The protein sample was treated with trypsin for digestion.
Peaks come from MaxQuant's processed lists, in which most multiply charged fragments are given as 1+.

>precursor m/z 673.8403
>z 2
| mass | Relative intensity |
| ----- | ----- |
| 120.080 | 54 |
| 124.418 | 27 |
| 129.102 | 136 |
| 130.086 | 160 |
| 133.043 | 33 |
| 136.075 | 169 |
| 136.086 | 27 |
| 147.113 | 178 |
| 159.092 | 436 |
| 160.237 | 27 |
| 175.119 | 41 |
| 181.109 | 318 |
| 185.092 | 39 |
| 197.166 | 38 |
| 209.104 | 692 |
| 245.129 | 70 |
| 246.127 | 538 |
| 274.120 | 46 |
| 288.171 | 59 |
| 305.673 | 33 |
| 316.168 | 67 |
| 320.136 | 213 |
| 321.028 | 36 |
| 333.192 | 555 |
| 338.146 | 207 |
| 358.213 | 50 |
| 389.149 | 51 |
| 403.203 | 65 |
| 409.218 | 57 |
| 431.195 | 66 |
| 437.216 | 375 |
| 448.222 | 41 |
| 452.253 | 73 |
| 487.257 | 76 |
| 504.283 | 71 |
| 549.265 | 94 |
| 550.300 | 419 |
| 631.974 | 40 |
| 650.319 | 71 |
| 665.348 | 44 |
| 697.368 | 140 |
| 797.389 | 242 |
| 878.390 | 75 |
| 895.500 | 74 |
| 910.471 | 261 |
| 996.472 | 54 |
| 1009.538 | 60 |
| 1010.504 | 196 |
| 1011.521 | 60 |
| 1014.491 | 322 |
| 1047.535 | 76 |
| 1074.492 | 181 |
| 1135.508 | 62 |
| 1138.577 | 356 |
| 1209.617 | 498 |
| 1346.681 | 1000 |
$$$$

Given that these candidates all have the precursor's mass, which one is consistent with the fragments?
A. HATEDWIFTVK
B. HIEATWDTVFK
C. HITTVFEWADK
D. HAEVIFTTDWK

HAEVIFTTDWK, choice D.

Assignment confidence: 0.99
Marked peaks: {"immonium F": 120.080, "y1-H2O": 129.102, "y1-NH3": 130.086, "y1": 147.113, "immonium W": 159.092, "a2": 181.109, "b2": 209.104, "y2-NH3": 316.168, "b3-H2O": 320.136, "y2": 333.192, "b3": 338.146, "a4": 409.218, "y3-NH3": 431.195, "b4": 437.216, "y3": 448.222, "y4": 549.265, "b5": 550.300, "y5": 650.319, "b6": 697.368, "y6": 797.389, "y7": 910.471, "b9-H2O": 996.472, "y8": 1009.538, "b9": 1014.491, "y9": 1138.577, "y10": 1209.617, "parent": 1346.681}